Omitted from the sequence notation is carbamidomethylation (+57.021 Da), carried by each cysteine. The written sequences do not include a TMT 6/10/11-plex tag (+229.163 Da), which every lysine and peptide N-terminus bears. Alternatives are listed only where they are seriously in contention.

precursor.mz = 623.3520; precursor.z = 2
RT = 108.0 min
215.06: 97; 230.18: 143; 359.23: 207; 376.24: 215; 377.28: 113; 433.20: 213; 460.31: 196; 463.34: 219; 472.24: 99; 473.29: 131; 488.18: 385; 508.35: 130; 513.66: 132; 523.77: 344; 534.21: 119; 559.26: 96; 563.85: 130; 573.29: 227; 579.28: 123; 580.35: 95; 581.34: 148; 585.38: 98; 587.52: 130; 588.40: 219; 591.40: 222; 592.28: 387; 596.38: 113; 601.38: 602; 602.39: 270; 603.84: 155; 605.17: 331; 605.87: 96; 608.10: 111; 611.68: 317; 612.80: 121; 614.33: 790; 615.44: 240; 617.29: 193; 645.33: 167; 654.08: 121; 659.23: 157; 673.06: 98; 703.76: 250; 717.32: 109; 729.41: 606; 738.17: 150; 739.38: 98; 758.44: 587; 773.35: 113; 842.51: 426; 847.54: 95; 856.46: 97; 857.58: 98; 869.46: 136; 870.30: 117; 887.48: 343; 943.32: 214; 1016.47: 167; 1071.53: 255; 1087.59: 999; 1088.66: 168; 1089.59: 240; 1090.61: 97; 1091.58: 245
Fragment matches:
  614.33 precursor-H2O++
  729.41 b4
  601.38 b3
  758.44 y7
  842.51 b5
  488.18 b2
  887.48 y8
  602.39 b3 isotope
  1071.53 b8
  573.29 a3
  359.23 b1
  460.31 a2
  645.33 y6
  869.46 y8-H2O
  215.06 y2-NH3
First choice: EELQITAGR
Est. probability: 99%
Modifications: only the fixed ones | Formula: C50[13C]4H93N14[15N]O18 | Calculated mass: 1244.6928 Da | Error: -2.7 ppm | Matched intensity: 38% | Bonds covered: 6 of 8 | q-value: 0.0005 | Termini: one end was not made by the enzyme | Order taken from the database: T6-G8

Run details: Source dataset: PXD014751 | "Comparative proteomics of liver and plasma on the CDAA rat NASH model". This sample is of Rattus norvegicus origin. Protein digestion was performed with trypsin. Instrument and fragmentation method: Orbitrap Fusion Lumos, CID. Expect fragment mass errors of up to 0.5 m/z.